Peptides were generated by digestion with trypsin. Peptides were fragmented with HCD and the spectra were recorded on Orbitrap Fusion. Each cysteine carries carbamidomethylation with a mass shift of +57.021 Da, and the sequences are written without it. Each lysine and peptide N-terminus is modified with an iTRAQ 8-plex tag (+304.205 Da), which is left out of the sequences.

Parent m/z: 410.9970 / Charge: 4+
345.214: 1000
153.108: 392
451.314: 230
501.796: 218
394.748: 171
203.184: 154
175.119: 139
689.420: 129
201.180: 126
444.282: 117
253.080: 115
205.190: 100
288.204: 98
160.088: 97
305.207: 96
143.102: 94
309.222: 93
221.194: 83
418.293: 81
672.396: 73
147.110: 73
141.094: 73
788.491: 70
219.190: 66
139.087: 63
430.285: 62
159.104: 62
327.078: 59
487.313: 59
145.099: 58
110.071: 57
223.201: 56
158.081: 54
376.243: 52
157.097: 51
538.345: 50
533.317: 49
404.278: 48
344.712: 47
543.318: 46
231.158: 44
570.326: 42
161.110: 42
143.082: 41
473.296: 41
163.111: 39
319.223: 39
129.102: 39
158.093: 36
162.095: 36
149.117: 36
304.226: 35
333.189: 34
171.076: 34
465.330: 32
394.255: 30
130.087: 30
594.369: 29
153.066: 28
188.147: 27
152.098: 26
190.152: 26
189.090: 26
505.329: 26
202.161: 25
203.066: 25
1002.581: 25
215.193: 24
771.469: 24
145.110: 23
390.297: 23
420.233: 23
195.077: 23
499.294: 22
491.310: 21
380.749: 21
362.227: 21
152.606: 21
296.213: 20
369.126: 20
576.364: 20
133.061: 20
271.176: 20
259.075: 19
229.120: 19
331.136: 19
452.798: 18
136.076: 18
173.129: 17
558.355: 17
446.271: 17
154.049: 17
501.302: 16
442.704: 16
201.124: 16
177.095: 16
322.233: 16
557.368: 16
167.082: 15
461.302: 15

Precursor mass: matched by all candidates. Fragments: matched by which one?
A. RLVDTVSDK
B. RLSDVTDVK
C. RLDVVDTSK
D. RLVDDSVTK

Answer: C
Matched fragment ions of the b and y series: 4 for A, 2 for B, 10 for C and 4 for D.

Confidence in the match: very strong, 99%
Peak annotations:
231.158,b1++
345.214,b3++
394.748,b4++
444.282,b5++
451.314,y1
501.796,b6++
538.345,y2
543.318,b7-H2O++
557.368,b2-NH3
672.396,b3-NH3
689.420,b3
771.469,b4-NH3
788.491,b4
1002.581,b6